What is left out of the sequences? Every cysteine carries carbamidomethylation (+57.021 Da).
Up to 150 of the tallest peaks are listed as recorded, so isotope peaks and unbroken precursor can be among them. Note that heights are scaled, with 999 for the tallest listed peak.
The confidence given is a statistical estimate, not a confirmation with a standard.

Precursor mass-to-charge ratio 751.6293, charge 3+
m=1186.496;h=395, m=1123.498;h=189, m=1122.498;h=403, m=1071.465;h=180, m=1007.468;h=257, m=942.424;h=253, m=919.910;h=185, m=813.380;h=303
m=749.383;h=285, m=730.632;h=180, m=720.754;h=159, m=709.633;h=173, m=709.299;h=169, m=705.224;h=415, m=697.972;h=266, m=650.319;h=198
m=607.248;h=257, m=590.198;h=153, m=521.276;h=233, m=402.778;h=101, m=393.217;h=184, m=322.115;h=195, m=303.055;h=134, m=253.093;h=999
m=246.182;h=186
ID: HDS[+79.9663]GLDSM[+15.9949]KDEEYEQM[+15.9949]VK (confidence 99%)
Modified residues: phosphorylation on S3, oxidation on M8 and oxidation on M16
Theoretical neutral mass: 2251.8650 Da
Explained intensity: 81%
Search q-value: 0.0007
Precursor neutral mass: 2251.866 Da
Interpreted peaks: 253.09: b2; 705.22: b6; 1122.50: y9-CH4SO; 1186.50: y9; 813.38: y6; 749.38: y6-CH4SO; 607.25: b6-H3PO4; 1007.47: y8-CH4SO; 942.42: y7; 521.28: y4; 650.32: y5; 322.12: b3-H3PO4; 1123.50: y9-CH4SO isotope; 246.18: y2; 393.22: y3; 1071.47: y8; 720.75: b12++; 590.20: b5

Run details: This sample is of Homo sapiens origin. The sample: strain: U2OS; material: cells; genotype: stable HA-RelA expression; treatment: etoposide; dose: 50 µM; time: 120 min; medium: DMEM with 10% FBS; extract: anti-HA RelA immunoprecipitation, TiO2 phosphopeptide enrichment. The proteins were cleaved with trypsin. The fragmentation method was HCD, and the measurements were made on Q Exactive HF.